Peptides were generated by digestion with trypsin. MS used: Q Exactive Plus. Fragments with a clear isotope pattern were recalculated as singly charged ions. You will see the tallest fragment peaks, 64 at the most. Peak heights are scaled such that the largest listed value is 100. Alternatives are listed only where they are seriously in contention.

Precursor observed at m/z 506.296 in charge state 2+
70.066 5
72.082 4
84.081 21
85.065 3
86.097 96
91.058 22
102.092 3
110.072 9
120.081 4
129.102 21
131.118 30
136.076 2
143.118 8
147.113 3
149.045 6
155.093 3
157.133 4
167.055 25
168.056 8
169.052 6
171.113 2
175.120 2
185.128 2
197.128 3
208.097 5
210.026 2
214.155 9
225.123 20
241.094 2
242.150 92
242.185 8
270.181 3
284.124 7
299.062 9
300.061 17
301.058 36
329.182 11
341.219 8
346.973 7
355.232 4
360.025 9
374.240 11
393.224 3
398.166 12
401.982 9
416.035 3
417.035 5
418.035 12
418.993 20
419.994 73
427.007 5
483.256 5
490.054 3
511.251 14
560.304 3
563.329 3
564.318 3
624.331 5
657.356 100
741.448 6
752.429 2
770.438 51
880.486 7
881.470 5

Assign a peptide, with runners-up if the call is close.
#1 LQIPE(cam)NIK | 0.90

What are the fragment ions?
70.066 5 imm. P
72.082 4 n/a
84.081 21 imm. K-NH3
85.065 3 n/a
86.097 96 imm. L/I
91.058 22 n/a
102.092 3 n/a
110.072 9 n/a
120.081 4 n/a
129.102 21 y1-H2O
131.118 30 n/a
136.076 2 n/a
143.118 8 n/a
147.113 3 y1
149.045 6 n/a
155.093 3 n/a
157.133 4 n/a
167.055 25 n/a
168.056 8 n/a
169.052 6 n/a
171.113 2 n/a
175.120 2 n/a
185.128 2 n/a
197.128 3 n/a
208.097 5 n/a
210.026 2 n/a
214.155 9 a2
225.123 20 b2-NH3
241.094 2 n/a
242.150 92 b2
242.185 8 y2-H2O
270.181 3 n/a
284.124 7 internal-PE(cam)
299.062 9 n/a
300.061 17 n/a
301.058 36 n/a
329.182 11 y5^2
341.219 8 n/a
346.973 7 n/a
355.232 4 b3
360.025 9 n/a
374.240 11 y3
393.224 3 n/a
398.166 12 internal-PE(cam)N
401.982 9 n/a
416.035 3 n/a
417.035 5 n/a
418.035 12 n/a
418.993 20 n/a
419.994 73 n/a
427.007 5 n/a
483.256 5 n/a
490.054 3 n/a
511.251 14 internal-IPE(cam)N
560.304 3 y4
563.329 3 n/a
564.318 3 n/a
624.331 5 n/a
657.356 100 y5
741.448 6 n/a
752.429 2 y6-H2O
770.438 51 y6
880.486 7 y7-H2O
881.470 5 y7-NH3

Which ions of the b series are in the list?
b2 and b3.

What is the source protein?
Small ribosomal subunit protein uS4 (rpsD, A5FN16), residues 184 to 191.

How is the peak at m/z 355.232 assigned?
The signal at m/z 355.232 is annotated b3: the first 3 residues (LQI), charge 1+.

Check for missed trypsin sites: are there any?
No.